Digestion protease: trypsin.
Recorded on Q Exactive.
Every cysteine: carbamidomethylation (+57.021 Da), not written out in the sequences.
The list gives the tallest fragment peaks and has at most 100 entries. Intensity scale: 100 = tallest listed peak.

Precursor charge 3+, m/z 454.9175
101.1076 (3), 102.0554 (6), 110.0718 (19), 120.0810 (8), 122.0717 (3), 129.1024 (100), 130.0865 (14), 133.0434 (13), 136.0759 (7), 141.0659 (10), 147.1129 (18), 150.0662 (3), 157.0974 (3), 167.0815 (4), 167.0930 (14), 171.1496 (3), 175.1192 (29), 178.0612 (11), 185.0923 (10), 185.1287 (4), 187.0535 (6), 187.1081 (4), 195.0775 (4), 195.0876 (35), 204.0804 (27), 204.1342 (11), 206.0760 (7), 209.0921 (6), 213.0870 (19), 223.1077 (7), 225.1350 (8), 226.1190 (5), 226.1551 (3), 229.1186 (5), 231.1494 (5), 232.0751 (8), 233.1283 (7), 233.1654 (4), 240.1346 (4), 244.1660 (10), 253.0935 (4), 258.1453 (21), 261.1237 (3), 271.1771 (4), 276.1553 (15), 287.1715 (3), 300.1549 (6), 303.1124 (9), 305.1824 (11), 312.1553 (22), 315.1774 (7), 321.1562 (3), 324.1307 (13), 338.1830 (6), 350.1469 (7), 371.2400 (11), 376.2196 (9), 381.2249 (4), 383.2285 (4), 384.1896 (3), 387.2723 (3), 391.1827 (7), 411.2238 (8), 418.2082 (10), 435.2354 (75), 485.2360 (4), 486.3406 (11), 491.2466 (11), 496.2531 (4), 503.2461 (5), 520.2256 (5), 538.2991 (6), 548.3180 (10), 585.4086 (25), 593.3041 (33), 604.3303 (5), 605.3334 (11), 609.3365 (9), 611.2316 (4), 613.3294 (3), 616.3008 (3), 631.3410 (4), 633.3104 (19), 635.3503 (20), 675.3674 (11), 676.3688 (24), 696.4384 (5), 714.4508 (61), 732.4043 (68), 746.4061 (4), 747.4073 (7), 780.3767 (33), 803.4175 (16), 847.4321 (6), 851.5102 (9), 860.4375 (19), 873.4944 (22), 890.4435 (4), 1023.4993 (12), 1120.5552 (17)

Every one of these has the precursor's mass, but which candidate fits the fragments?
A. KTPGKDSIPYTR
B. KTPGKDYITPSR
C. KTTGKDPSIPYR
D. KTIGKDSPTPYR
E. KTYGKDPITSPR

C fits best.

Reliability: 0.99
Explained peaks: 435.2354 y3; 732.4043 y6; 175.1192 y1; 635.3503 y5; 548.3180 y4; 418.2082 y3-17; 136.0759 imm. Y; 847.4321 y7; 338.1830 y2; 631.3410 b6; 101.1076 a1; 157.0974 b3-18^2; 321.1562 y2-17; 613.3294 b6-18
Looks chimeric with: CAALDATGK, 2+, precursor 453.72. Ions: 147.1129 y1; 204.1342 y2; 232.0751 b2; 303.1124 b3; 305.1824 y3; 376.2196 y4; 491.2466 y5; 604.3303 y6; 675.3674 y7; 746.4061 y8